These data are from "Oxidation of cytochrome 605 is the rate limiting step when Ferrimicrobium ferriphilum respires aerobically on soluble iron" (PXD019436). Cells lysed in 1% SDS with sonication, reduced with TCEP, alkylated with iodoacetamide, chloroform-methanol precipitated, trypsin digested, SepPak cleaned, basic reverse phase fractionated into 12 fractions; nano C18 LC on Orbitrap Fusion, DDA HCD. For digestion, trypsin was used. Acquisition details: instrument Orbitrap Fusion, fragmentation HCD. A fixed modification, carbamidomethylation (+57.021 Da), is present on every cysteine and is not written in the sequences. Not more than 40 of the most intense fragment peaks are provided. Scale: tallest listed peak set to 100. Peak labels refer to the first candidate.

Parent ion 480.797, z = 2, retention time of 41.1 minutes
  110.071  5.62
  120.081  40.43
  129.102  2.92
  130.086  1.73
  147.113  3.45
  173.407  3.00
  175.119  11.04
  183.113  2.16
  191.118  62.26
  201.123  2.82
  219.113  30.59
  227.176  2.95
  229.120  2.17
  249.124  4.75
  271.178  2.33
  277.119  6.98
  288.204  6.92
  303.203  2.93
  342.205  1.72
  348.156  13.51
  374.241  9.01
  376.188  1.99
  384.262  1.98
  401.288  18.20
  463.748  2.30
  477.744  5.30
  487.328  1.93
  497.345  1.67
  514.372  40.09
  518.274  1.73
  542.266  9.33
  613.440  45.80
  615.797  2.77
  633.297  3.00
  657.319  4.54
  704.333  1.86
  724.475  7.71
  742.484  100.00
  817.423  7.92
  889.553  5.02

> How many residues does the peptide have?
8 residues in total.

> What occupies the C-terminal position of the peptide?
Arginine, R.

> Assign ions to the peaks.
ion	m/z
y6	742.48
a2	191.12
y5	613.44
F immonium	120.08
y4	514.37
b2	219.11
y3	401.29
b3	348.16
y1	175.12
y6-H2O	724.48
int FE	277.12
y2	288.20
y7	889.55
int FE-CO	249.12
int LL	227.18
int EV-CO	201.12
y2-NH3	271.18
int EV	229.12
int FEV	376.19
y3-NH3	384.26
int EVL	342.21
y4-NH3	497.35

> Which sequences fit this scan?
AFEVLLLR (99%)

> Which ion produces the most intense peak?
The peak at m/z 742.484 is y6: the last 6 residues (EVLLLR), charge 1+.

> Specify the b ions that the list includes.
b2 and b3.

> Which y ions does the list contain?
y1, y2, y3, y4, y5, y6 and y7.

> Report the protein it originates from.
NUDIX domain protein (FEAC_12720, A0A0D8FXE7), residues 16 to 23.